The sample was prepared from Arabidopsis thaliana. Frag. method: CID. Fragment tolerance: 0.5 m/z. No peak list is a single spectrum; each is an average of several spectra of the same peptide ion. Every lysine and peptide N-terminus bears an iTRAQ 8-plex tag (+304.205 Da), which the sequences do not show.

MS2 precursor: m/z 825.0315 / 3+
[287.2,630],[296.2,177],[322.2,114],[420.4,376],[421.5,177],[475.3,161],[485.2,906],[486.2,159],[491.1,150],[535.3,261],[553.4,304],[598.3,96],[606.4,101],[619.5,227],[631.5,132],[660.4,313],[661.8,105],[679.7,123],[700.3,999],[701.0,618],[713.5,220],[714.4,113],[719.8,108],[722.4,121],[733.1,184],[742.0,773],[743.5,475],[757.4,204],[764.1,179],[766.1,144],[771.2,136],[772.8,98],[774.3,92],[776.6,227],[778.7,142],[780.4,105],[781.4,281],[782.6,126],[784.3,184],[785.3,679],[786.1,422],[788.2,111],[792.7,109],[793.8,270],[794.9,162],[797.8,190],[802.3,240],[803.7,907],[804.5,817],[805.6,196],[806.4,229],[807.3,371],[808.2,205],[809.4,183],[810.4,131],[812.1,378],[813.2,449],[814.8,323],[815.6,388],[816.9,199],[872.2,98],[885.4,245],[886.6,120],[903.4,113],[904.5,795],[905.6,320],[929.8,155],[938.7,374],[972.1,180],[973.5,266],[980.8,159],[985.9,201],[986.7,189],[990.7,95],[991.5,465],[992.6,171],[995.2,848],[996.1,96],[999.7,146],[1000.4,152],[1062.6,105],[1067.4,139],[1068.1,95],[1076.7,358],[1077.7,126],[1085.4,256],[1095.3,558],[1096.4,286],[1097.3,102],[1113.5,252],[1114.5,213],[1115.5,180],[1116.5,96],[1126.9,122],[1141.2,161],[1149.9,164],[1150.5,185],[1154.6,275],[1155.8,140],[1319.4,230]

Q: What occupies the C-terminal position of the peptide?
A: R, arginine.

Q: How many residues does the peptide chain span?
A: The peptide is 20 residues long.

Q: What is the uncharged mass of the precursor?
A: 2472.073 Da, obtained as 3 × (m/z − 1.00728).

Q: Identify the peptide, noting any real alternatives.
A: GIGDGTVSYGM(+15.99)DDGDDIYM(+15.99)R
P(correct): 99%

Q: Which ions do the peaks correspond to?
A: y2 = 322.2, y3 = 485.2, y4 = 598.3, y5 = 713.5, y8 = 1000.4, y11 = 1319.4, y11++ = 660.4, y12++ = 742.0, y13++ = 785.3, b2 = 475.3, b7 = 904.5, b8 = 991.5, b9 = 1154.6, b10++ = 606.4, b11++ = 679.7, b16++ = 938.7, b17++ = 995.2, b18++ = 1076.7, b19++ = 1149.9, b8-H2O = 973.5, y7 or y15++ = 885.4, y3 isotope = 486.2, y5 isotope = 714.4, b7 isotope = 905.6, b8 isotope = 992.6, b9 isotope = 1155.8

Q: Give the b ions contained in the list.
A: b2, b7, b8, b9, b10, b11, b16, b17, b18 and b19.

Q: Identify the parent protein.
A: Ubiquitin-conjugating enzyme E2 variant 1D (UEV1D, Q9SVD7), residues 28 to 47; number of other genes with the same peptide: 1.